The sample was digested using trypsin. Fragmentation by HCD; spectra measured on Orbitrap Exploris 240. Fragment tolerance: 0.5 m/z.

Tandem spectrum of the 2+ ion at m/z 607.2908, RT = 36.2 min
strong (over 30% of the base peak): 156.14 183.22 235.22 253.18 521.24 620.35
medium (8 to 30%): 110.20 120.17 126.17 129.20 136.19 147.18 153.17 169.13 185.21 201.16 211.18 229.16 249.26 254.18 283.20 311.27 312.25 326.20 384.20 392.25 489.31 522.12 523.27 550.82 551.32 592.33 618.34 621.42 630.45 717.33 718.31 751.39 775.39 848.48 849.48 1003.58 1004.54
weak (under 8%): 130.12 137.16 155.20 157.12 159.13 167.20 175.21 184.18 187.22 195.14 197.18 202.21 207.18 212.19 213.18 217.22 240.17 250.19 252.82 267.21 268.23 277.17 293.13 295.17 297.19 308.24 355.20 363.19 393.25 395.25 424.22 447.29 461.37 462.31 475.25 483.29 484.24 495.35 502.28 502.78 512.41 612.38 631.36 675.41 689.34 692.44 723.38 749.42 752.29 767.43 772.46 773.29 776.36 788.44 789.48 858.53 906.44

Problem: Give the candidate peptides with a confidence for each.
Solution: LPPMYEVMPH
Chance of being right: 99%
Could also be: none close

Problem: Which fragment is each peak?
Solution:
  253.18 y(2)
  183.22 a(2)
  156.14 y(1)
  235.22 y(2)-H2O
  211.18 b(2)
  136.19 immonium Y
  384.20 y(3)
  1003.58 y(8)
  775.39 y(6)
  550.82 y(9)++
  110.20 immonium H
  1004.54 y(8) isotope
  483.29 y(4)
  502.28 y(8)++
  906.44 y(7)
  612.38 y(5)
  776.36 y(6) isotope
  308.24 b(3)

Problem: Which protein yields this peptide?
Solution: Hexamerin 70b (Hex70b, Q6J4Q1), residues 157 to 166.

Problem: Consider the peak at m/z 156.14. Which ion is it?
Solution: Ion y(1) is the peak at m/z 156.14: the last residue (H), charge 1+.

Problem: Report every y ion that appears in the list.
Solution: y1, y2, y3, y4, y5, y6, y7, y8 and y9.

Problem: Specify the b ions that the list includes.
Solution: b2 and b3.